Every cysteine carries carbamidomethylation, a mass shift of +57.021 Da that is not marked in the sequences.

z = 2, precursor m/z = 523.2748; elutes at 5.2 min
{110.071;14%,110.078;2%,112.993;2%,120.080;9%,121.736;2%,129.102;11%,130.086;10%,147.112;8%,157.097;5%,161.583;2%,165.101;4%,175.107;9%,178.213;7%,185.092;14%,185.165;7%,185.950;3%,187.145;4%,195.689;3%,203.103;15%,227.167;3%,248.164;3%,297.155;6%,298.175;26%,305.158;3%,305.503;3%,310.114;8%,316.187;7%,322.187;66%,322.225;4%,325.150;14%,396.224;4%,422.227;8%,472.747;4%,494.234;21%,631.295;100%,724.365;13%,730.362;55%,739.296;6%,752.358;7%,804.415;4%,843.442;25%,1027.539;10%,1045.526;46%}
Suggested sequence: TTLVHGDFR (confidence 99%)
Modified residues: none
Bond coverage: 6 of 8
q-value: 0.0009
Explained peaks: 631.295 -> y5+ | 322.187 -> y2+ | 730.362 -> y6+ | 298.175 -> b3-H2O+ | 843.442 -> y7+ | 494.234 -> y4+ | 203.103 -> b2+ | 185.092 -> b2-H2O+ | 110.071 -> imm H | 724.365 -> b7+ | 120.080 -> imm F | 175.107 -> a2+ | 422.227 -> y7++ | 310.114 -> int(HGD) | 316.187 -> b3+ | 472.747 -> y8++ | 305.158 -> y2-NH3+

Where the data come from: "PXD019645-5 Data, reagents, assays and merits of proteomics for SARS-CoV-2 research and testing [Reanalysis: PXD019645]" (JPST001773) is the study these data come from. enzyme=trypsin. Data were collected on Orbitrap Fusion Lumos.